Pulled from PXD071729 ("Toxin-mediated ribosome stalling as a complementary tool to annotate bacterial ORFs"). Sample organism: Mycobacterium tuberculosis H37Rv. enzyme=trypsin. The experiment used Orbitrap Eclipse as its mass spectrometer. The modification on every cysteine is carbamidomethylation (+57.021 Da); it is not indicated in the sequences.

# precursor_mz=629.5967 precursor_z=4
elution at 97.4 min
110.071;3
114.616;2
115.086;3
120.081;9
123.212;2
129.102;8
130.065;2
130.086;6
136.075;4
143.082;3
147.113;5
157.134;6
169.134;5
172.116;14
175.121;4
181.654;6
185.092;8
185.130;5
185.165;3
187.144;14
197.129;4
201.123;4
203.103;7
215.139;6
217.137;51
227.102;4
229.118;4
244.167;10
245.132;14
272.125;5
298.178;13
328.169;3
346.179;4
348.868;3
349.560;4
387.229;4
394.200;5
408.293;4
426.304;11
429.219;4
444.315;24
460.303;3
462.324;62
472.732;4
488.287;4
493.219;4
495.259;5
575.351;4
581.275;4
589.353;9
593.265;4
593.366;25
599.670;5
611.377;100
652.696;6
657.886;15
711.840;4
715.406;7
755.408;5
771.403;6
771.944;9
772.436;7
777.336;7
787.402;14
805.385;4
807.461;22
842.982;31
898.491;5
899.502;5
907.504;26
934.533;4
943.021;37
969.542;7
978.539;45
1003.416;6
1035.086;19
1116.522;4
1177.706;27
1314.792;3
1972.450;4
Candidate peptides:
#1 MLTTLAAEAALDHPLLVERPEPK: 99%
Mods: none
Molecular formula: C112H187N29O34S
Calculated monoisotopic mass: 2514.3516 Da
Bond coverage: 15 of 22
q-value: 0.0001
Measured neutral mass: 2514.358 Da
Assigned peaks:
mz,ion
110.071,imm H
115.086,int AA-CO
129.102,y1-H2O
130.086,y1-NH3
143.082,int AA
147.113,y1
157.134,int LA-CO
185.092,int TT-H2O
185.130,int LA
187.144,int LT-CO
197.129,int LT-H2O
201.123,int LD-CO
203.103,int TT
215.139,int LT
217.137,a2
227.102,int PE
229.118,int LD
244.167,y2
245.132,b2
272.125,int AAE
328.169,b3-H2O
346.179,b3
387.229,int TTLA
429.219,b4-H2O
589.353,y10^2+
652.696,y18^3+
657.886,y11^2+
715.406,y12^2+
755.408,y6
771.944,y13^2+
807.461,y14^2+
842.982,y15^2+
898.491,y16-H2O^2+
907.504,y16^2+
943.021,y17^2+
969.542,y18-H2O^2+
978.539,y18^2+
1035.086,y19^2+
1177.706,y10